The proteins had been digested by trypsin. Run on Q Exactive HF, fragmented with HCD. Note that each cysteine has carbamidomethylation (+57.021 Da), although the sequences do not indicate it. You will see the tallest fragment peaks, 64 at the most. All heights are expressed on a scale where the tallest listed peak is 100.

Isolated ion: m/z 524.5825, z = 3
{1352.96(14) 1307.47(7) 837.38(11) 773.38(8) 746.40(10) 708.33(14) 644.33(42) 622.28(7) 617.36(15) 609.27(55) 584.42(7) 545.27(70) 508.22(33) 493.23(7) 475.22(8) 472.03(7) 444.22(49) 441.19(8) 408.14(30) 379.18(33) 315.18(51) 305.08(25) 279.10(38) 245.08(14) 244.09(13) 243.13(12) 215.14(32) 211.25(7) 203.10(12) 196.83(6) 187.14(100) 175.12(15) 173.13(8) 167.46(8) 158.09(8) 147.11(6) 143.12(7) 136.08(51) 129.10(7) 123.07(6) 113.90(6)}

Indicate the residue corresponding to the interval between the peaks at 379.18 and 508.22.
The spacing of 129.04 matches glutamate (E), whose residue mass is 129.04.

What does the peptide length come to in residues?
Residues: 13.

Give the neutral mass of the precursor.
1570.726 Da, which is the difference m/z − 1.00728 multiplied by 3.

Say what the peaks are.
y1	175.12
y3	379.18
y4	508.22
y5	609.27
y6	708.33
y7	837.38
b2	215.14
b4	493.23
b5	622.28
y1-17	158.09
y3-64	315.18
y4-64	444.22
y5-64	545.27
y6-64	644.33
y7-64	773.38
b4-18	475.22
a2	187.14
internal EL	243.13
internal DE	245.08
internal YD	279.10
internal YDE	408.14
immonium Y	136.08

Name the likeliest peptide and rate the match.
* TLYDELEVTEGM[Oxidation]R	near certain, 99%